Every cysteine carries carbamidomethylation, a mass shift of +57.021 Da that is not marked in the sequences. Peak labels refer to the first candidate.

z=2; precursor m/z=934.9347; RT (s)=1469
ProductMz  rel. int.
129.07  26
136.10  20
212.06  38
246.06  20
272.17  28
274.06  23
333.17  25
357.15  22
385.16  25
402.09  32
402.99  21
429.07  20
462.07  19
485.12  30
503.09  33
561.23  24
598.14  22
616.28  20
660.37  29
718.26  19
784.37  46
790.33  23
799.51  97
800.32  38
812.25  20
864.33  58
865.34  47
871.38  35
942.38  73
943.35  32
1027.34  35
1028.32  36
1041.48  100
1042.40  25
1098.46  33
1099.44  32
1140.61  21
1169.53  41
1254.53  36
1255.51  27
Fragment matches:
333.17	y3
462.07	y4
561.23	y5
660.37	y6
864.33	y8
1027.34	y9
1098.46	y10
1169.53	y11
799.51	y15(2+)
272.17	b3
790.33	y7-17 or y15-18(2+)
136.10	Imm-Y
Possible identities:
* GDVPNGCAAYGFVVEGTR, firm
Modifications: only the fixed ones; Theoretical neutral mass: 1867.8523 Da; Error: +1.4 ppm; Source protein: Host cell factor (Hcf, Q9V4C8); Protein positions: 117-134

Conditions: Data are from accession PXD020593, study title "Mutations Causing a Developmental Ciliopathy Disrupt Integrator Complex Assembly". The study's record names Drosophila melanogaster and Homo sapiens. Digestion of the proteins employed trypsin. Spectrometer: Orbitrap Fusion. Expect fragment mass errors of up to 0.5 m/z.